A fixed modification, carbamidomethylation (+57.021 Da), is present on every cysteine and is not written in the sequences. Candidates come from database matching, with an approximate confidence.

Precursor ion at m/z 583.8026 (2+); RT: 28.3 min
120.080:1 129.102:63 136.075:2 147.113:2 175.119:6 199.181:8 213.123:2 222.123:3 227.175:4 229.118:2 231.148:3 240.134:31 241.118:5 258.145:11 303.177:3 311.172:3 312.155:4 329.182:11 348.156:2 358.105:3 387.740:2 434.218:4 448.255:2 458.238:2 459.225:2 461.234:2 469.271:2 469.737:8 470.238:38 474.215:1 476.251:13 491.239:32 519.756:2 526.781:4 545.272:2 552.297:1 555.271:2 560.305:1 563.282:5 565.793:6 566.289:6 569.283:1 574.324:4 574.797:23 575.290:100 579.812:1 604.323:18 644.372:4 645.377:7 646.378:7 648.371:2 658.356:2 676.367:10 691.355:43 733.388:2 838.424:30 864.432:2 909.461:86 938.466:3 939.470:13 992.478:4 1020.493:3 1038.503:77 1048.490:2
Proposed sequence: KEAFSIGMQR
Posterior probability: 0.99
Calculated mass: 1165.5914 Da; Share of listed intensity explained: 73%; Bonds covered: 9 of 9; Residues whose order the peaks leave open: none
Peak annotations:
precursor-NH3²⁺	575.290
y8	909.461
y9	1038.503
y6	691.355
y4	491.239
b2-H2O	240.134
y7	838.424
precursor-H2O²⁺	574.797
y5	604.323
b4	476.251
b2	258.145
b3	329.182
b6	676.367
y1	175.119
b2-NH3	241.118
b5	563.282
b3-NH3	312.155
b9	992.478
y3	434.218
y2	303.177
y9-H2O	1020.493
b3-H2O	311.172
a6	648.371
b4-H2O	458.238
y9²⁺	519.756
a4	448.255
b6-H2O	658.356
b8	864.432
b4-NH3	459.225
b5-H2O	545.272
b7	733.388
internal EAF	348.156
imm(F)	120.080
y4-NH3	474.215

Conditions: Sample conditions: run type: standard. Fragmentation by HCD. No biological sample was used; the peptides were synthesised.